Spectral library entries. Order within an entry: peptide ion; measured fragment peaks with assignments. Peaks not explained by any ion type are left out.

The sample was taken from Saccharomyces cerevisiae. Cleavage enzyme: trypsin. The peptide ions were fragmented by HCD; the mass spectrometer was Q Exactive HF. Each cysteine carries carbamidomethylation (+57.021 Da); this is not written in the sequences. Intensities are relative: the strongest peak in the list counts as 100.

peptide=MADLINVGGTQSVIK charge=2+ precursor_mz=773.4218
101.0714  6 Q immonium
104.0532  19 M immonium
129.1025  16 y(1)-H2O
130.0863  9 y(1)-NH3
147.1129  15 y(1)
175.0901  9 a(2)
203.0854  13 b(2)
260.1967  8 y(2)
300.1550  13 ADL internal
318.1118  100 b(3)
359.2645  5 y(3)
403.2012  28 a(4)
413.2425  5 ADLI internal
431.1954  32 b(4)
446.2962  8 y(4)
516.2891  8 a(5)
544.2767  7 b(5)
732.4267  9 y(7)
757.3956  5 b(7)
789.4473  59 y(8)
888.5208  16 y(9)
985.5346  5 y(10)-NH3
1002.5583  50 y(10)
1115.6448  19 y(11)
Confidence: 0.99

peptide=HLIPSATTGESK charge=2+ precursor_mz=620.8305
110.0715  34 H immonium
129.1023  53 y(1)-H2O
130.0864  8 y(1)-NH3
147.1128  12 y(1)
159.0765  4 SA internal
223.1550  39 a(2)
234.1452  9 y(2)
251.1502  75 b(2)
256.1302  3 PSA internal
346.2239  60 b(3)-H2O
364.2343  30 b(3)
420.2119  7 y(4)
503.2515  6 y(5)-H2O
521.2535  8 y(5)
859.4165  8 y(9)-H2O
877.4261  100 y(9)
990.5114  47 y(10)
1007.5164  4 b(10)
1103.5909  11 y(11)
Confidence: 0.99